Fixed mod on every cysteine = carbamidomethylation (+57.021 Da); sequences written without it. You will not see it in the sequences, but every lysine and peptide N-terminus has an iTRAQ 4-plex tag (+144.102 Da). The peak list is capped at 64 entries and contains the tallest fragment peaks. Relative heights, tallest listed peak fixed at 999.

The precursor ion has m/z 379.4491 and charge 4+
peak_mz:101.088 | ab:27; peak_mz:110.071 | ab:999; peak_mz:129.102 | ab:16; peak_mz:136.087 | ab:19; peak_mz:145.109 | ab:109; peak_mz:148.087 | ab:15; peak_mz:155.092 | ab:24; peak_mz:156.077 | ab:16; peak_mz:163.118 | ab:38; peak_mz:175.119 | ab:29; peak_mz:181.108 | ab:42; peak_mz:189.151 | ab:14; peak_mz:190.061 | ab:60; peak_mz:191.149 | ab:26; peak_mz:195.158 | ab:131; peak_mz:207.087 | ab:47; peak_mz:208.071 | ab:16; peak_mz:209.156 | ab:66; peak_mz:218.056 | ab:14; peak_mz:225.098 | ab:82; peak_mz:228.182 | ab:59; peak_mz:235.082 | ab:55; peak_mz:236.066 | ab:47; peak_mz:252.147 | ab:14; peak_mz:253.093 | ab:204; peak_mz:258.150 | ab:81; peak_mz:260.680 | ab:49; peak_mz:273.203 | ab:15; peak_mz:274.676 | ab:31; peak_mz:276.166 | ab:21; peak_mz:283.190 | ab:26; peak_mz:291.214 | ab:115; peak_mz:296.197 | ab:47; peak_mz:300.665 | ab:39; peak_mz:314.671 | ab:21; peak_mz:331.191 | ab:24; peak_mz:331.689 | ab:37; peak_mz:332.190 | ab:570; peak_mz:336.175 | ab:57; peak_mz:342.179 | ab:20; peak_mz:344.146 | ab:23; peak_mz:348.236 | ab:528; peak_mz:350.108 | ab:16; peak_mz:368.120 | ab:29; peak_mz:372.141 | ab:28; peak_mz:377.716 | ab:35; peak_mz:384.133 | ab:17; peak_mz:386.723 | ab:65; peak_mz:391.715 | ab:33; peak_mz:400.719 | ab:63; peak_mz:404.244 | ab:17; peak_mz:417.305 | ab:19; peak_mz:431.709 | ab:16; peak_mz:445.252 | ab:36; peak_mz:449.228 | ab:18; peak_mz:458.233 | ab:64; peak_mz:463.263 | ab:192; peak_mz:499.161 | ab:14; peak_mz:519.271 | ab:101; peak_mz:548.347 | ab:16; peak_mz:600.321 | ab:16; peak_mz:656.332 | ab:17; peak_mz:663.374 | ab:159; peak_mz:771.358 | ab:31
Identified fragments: 291.214 (y1 +K), 348.236 (y2 +G), 463.263 (y3 +D), 600.321 (y4 +H), 300.665 (y4²⁺), 417.305 (b1 +K), 209.156 (b1²⁺), 548.347 (b2 +M), 274.676 (b2²⁺), 663.374 (b3 +D), 332.190 (b3²⁺), 400.719 (b4²⁺ +H), 458.233 (b5²⁺ +D), 273.203 (y1-H2O), 445.252 (y3-H2O), 391.715 (b4-H2O²⁺), 449.228 (b5-H2O²⁺), 225.098 (internal DH-CO), 253.093 (internal DH), 368.120 (internal DHD), 384.133 (internal MDH), 499.161 (internal MDHD), 110.071 (imm H), 145.109 (intact tag)
Likeliest peptide: KMDHDHDGK
Assignment confidence: high
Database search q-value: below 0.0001; Neutral mass: 1513.767 Da

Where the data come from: The sample material stems from Mus musculus. Experimental condition: material: sperm; itraq mix: Cmtm4 knockout and wild type. Digestion of the proteins employed trypsin. MS used: Q Exactive.